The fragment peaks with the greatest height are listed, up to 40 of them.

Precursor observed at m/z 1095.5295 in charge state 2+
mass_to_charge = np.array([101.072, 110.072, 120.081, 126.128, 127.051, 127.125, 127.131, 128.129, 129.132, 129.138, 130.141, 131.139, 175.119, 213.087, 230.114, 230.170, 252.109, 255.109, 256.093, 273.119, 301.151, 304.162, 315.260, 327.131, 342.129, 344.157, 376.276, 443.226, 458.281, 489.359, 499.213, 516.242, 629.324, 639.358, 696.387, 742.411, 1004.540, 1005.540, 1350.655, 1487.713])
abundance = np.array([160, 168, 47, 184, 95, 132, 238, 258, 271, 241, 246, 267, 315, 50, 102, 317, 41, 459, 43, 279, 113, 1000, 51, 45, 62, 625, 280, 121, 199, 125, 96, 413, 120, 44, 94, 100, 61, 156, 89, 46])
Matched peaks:
101.072  Imm-Q
110.072  Imm-H
120.081  Imm-F
175.119  y1
213.087  PD internal
252.109  NH internal
255.109  b2-H2O
256.093  b2-NH3
273.119  b2
304.162  y2
327.131  b3-NH3
342.129  PDE internal
344.157  b3
443.226  b4
499.213  y4-NH3
516.242  y4
629.324  y5
742.411  y6
1004.540  y8
Peptide: (carb)-TQAVFNHTEDYVLLPDER
Match probability: 99%
Modifications: carbamylation on the N-terminus | Error: +2.5 ppm | Bonds covered: 9 of 17 | Protein match: Cleavage stimulation factor subunit 1 (CSTF1, Q05048) | Position in protein: 357-374 | Order taken from the database: T1-Q2, F5-D10, Y11-V12, P15-D16

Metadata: Taxon: Homo sapiens. Experimental condition: strain: U1810; material: lung cancer cell line cells; time: 32 h after transfection; method: TMT-10plex, HiRIEF, Q Exactive. Digest: trypsin. The experiment used HCD for fragmentation.